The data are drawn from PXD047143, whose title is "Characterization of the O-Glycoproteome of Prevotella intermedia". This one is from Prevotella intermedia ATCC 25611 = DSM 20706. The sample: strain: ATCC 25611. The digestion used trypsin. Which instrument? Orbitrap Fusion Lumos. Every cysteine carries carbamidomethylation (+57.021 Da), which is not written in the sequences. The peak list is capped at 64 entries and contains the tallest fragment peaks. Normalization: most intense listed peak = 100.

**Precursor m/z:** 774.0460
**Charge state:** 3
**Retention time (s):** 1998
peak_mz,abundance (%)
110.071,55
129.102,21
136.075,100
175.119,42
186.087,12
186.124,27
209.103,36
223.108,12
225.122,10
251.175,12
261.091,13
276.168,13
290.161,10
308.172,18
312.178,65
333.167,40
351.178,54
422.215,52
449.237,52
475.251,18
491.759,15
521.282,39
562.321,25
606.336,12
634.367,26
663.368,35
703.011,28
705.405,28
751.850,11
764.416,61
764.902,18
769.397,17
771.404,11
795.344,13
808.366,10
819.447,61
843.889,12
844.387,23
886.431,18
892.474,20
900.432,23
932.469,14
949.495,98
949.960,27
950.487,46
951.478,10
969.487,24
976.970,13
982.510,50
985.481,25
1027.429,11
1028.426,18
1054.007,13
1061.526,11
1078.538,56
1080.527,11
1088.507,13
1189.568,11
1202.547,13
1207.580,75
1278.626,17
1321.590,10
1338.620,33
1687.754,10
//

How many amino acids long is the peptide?
Its length is 20 residues.

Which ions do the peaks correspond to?
175.119,y1
312.178,y2
449.237,y3
225.122,y3++
562.321,y4
663.368,y5
764.416,y6
892.474,y7
949.495,y8
475.251,y8++
1078.538,y9
1207.580,y10
1338.620,y11
808.366,y13++
843.889,y14++
900.432,y15++
949.960,y16++
985.481,y17++
1054.007,y18++
703.011,y18+++
351.178,b3
422.215,b4
521.282,b5
634.367,b6
705.405,b7
819.447,b8
982.510,b9
491.759,b9++
932.469,y8-NH3
1189.568,y10-H2O
1321.590,y11-NH3
976.970,y17-NH3++
333.167,b3-H2O
186.124,a2
186.087,AN internal
209.103,HA internal
261.091,ME internal
308.172,VHA internal
110.071,immonium H
136.075,immonium Y
844.387,y14++ 13C

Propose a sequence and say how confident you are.
NVHAVIANYMEEGQTTLHHR (prob. 0.99)